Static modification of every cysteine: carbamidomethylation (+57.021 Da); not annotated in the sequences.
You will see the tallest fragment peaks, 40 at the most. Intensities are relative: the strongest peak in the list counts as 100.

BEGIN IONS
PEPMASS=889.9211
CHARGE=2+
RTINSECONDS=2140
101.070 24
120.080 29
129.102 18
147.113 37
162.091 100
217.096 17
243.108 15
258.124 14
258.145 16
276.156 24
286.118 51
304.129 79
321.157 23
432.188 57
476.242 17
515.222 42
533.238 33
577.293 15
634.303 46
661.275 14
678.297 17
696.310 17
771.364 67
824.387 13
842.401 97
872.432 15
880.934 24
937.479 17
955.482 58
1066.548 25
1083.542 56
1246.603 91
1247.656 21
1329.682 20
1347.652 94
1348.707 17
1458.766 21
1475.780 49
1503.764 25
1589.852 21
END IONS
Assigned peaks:
101.070 → immonium Q
120.080 → immonium F
129.102 → y1-H2O
147.113 → y1
162.091 → a1
243.108 → internal NQ
258.145 → y2-H2O
276.156 → y2
286.118 → b2-H2O
304.129 → b2
432.188 → b3
476.242 → y4
515.222 → b4-H2O
533.238 → b4
577.293 → y5
634.303 → y6
678.297 → b5-H2O
696.310 → b5
771.364 → y7
824.387 → y8-H2O
842.401 → y8
937.479 → y9-H2O
955.482 → y9
1083.542 → y10
1246.603 → y11
1347.652 → y12
Match: (ac)-FNQTYQLAHGTAEEK (almost certain)
Mods: acetylation on the N-terminus | Formula: C78H115N21O27 | Theoretical neutral mass: 1777.8271 Da | Error: +0.3 ppm | Intensity explained: 79% | Residues whose order the peaks leave open: F1-N2, A12-E13

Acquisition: Sample: Homo sapiens. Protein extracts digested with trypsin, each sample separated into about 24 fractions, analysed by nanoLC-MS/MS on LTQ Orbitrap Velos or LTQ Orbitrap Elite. Digestion was done with trypsin. Fragmentation by HCD.